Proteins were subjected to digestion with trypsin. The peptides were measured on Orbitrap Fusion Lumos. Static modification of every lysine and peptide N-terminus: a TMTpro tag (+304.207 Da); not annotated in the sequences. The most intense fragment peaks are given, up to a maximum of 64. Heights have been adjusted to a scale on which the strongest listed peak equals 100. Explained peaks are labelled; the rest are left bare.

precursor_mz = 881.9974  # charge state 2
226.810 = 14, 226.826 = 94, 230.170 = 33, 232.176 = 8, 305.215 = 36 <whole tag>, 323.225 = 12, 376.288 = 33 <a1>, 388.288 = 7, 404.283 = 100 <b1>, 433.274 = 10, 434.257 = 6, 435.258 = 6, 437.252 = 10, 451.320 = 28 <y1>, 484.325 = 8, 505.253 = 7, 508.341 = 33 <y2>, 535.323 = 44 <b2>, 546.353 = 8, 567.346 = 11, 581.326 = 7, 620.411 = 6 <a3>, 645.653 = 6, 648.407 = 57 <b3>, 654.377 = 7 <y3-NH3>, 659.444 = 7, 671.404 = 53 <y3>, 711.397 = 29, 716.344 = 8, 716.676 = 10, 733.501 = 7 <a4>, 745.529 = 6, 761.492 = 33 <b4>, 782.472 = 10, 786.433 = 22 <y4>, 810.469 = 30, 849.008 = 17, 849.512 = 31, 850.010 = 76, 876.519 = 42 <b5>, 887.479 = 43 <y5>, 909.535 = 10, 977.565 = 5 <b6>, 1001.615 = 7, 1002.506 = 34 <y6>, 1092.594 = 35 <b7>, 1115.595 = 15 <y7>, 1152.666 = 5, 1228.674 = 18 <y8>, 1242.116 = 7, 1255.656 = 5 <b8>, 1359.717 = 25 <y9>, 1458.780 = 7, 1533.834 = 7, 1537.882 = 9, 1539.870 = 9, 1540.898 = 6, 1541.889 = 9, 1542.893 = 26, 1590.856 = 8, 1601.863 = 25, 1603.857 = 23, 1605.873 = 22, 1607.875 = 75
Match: VMLIDTDYGK 99%
Molecular formula: C67[13C]14H133N13[15N]4O23S
Calculated mass: 1761.9832 Da
Matched intensity: 48%
Bond coverage: 9 of 9
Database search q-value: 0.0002
Observed mass: 1761.980 Da